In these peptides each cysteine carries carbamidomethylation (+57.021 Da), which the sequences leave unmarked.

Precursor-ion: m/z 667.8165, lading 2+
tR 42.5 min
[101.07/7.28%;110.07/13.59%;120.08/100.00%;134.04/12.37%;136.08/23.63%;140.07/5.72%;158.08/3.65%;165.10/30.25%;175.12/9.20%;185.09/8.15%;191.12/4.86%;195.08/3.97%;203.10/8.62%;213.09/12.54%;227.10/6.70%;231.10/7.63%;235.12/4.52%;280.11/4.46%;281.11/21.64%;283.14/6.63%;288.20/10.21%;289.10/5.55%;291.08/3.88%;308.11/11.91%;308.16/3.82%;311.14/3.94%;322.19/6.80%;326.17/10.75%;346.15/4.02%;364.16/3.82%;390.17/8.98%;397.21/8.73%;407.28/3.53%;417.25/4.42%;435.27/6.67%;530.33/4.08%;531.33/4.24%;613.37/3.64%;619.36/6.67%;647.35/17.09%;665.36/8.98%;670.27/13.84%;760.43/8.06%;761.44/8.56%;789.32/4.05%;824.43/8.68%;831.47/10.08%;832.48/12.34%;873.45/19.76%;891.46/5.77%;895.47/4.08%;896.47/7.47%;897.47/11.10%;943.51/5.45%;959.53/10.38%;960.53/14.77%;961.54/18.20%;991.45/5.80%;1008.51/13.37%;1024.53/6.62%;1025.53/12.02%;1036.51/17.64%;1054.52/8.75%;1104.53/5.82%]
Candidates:
#1 ETLALHPEYFD 0.99
Mods: none
Monoisotopic mass: 1333.6190 Da
Mass error: -0.4 ppm
Matched intensity: 57%
Source protein: Fructose-1,6-bisphosphate aldolase, class II (fba, A0A2A6ECV4)
Organism: Prevotella intermedia
Measured neutral mass: 1333.618 Da
Peptide ends: one end was not made by the enzyme
Residues the ladder does not order: E1-T2, A4-H6, P7-E8
Marked peaks: 134.04 [y1], 281.11 [y2], 670.27 [y5], 991.45 [y8], 1104.53 [y9], 231.10 [b2], 665.36 [b6], 891.46 [b8], 1054.52 [b9], 789.32 [y6-H2O], 213.09 [b2-H2O], 326.17 [b3-H2O], 397.21 [b4-H2O], 647.35 [b6-H2O], 873.45 [b8-H2O], 1036.51 [b9-H2O], 203.10 [a2], 227.10 [int PE], 235.12 [int HP], 283.14 [int YF-CO], 311.14 [int YF], 322.19 [int ALH], 346.15 [int HPE-H2O], 364.16 [int HPE], 390.17 [int PEY], 435.27 [int LALH], 110.07 [imm(H)], 120.08 [imm(F)], 136.08 [imm(Y)]

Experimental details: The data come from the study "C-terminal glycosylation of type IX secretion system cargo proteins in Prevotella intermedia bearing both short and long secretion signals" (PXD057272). Species: Prevotella intermedia ATCC 25611 = DSM 20706. Recorded for this sample: strain: ATCC 25611; medium: brain-heart infusion and tryptic soy broth with hemin, vitamin K and cysteine; time: 24 h growth. Digestion protease: trypsin. Acquired on Orbitrap Fusion Lumos.